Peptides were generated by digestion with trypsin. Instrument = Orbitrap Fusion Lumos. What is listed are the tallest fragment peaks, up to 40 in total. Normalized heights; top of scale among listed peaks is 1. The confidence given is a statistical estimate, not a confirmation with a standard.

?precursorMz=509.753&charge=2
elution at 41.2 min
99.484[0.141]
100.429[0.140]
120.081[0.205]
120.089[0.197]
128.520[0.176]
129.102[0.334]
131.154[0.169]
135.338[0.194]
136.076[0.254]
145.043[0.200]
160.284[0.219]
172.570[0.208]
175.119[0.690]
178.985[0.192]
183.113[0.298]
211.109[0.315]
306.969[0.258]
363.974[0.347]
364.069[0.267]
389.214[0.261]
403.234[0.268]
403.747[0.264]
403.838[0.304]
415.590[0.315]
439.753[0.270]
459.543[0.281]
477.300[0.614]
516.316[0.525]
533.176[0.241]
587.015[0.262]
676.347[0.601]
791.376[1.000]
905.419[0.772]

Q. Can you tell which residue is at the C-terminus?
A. R, arginine.

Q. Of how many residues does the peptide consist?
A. A total of 8 residues.

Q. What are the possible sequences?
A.
1. INDC(cam)IIDR 0.99

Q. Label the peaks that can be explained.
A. 175.119 -> y1, 211.109 -> b2-NH3, 403.234 -> y3, 516.316 -> y4, 676.347 -> y5, 791.376 -> y6, 905.419 -> y7